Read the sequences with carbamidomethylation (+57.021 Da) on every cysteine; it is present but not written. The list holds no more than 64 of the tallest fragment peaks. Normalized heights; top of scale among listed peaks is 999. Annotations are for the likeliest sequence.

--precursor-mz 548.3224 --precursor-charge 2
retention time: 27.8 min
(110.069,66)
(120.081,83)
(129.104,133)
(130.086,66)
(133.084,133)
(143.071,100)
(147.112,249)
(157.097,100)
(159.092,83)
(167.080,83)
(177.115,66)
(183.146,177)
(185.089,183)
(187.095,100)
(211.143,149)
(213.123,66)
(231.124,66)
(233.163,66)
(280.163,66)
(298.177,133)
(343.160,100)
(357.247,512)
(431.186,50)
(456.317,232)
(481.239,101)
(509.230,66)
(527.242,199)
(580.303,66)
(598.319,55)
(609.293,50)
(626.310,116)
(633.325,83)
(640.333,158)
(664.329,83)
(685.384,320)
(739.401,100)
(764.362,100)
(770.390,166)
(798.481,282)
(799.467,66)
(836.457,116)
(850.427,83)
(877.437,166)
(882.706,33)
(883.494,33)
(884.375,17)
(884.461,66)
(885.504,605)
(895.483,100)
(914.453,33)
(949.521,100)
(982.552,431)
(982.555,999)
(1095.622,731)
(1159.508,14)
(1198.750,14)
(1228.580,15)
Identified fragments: y9 982.555 | y8 885.504 | y3 357.247 | y6 685.384 | y7 798.481 | y1 147.112 | y4 456.317 | PSIND internal 527.242 | a2 183.146 | b6 640.333 | b2 211.143 | b3 298.177 | PSINDV internal 626.310 | b8 836.457 | b7 739.401 | IND internal 343.160 | b9 949.521 | y1-NH3 130.086 | b3-H2O 280.163
ID: IPSINDVPLK (confidence 99%)
Calculated monoisotopic mass: 1094.6336 Da
Source protein: xanthine dehydrogenase (LOC101495267, A0A1S2XEF0)
Organism: Cicer arietinum
Precursor neutral mass: 1094.630 Da
Residues the ladder does not order: N5-D6

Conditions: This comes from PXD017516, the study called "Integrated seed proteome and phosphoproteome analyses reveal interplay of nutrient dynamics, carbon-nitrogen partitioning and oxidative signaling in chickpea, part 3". Source organism: Cicer arietinum. Protease for the digest: trypsin. What were the spectra measured on? TripleTOF 6600.